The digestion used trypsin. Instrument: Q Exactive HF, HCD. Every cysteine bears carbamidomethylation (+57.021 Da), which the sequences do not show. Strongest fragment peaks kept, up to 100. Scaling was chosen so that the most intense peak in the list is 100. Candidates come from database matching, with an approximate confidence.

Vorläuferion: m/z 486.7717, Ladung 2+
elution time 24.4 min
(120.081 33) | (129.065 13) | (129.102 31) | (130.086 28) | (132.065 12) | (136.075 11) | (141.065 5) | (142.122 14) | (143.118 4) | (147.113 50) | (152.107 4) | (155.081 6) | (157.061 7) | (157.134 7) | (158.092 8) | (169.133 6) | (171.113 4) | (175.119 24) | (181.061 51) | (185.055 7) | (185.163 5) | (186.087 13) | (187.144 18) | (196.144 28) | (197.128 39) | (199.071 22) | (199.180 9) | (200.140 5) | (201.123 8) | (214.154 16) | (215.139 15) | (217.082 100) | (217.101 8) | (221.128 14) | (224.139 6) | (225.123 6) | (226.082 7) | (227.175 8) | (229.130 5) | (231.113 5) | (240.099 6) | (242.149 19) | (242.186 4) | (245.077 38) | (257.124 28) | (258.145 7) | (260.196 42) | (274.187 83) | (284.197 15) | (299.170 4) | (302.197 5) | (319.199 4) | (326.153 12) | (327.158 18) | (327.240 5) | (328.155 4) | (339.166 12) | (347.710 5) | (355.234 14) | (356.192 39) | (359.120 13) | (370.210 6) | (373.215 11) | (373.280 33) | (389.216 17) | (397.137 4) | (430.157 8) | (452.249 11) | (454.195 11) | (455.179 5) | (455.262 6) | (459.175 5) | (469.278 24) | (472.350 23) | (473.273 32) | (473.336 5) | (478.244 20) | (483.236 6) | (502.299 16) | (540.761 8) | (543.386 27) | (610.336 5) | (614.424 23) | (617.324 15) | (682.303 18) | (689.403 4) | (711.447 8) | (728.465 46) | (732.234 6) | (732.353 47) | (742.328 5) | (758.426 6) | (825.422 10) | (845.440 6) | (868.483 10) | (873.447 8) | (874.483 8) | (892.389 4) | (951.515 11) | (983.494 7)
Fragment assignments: y1 at 147.11, y2 at 260.20, y3 at 373.28, y4 at 472.35, y5 at 543.39, y6 at 614.42, y7 at 728.47, b2 at 245.08, b3 at 359.12, b4 at 430.16, y1-H2O at 129.10, y1-NH3 at 130.09, y2-H2O at 242.19, y7-NH3 at 711.45, a2 at 217.08, int. AAV at 242.15, int. NAA at 257.12, int. AVI at 284.20, int. AAVI at 355.23, int. NAAV at 356.19
Call: DENAAVIIK
Confidence: very strong, 99%
Mods: none
Mass error: +0.1 ppm
Matched intensity: 37%
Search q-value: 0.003
Cleavage: one end was not made by the enzyme
Residues whose order the peaks leave open: D1-E2